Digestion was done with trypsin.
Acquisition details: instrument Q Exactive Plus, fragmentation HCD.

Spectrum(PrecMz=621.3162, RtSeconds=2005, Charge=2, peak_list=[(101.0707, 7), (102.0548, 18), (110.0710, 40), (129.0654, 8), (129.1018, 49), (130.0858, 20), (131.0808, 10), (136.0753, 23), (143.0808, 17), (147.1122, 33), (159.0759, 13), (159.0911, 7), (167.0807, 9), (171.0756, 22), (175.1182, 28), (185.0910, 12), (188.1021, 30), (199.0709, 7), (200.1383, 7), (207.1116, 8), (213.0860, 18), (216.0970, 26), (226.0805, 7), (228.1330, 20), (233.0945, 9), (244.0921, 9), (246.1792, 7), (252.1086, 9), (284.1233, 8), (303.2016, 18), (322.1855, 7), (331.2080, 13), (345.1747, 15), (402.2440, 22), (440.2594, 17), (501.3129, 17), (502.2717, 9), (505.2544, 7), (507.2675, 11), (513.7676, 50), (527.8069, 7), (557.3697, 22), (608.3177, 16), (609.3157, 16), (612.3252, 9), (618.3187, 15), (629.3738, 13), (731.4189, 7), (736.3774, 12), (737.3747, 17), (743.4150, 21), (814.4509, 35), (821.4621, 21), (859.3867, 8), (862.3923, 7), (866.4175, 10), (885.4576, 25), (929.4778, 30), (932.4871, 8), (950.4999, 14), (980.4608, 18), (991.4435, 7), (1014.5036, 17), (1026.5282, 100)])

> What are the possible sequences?
GGIEGM(ox)QIHGVK (prob. 99%)

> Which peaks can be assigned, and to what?
147.1122 is y1 +K, 246.1792 is y2 +V, 303.2016 is y3 +G, 440.2594 is y4 +H, 885.4576 is y8, 1014.5036 is y9 +E, 228.1330 is b3 +GGI, 129.1018 is y1-H2O, 130.0858 is y1-NH3, 821.4621 is y8-CH4SO, 950.4999 is y9-CH4SO, 200.1383 is a3, 101.0707 is immonium Q, 102.0548 is immonium E, 110.0710 is immonium H

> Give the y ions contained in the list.
y1, y2, y3, y4, y8 and y9.

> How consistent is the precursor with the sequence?
The calculated m/z equals 621.3190; accordingly, the error equals -4.5 ppm.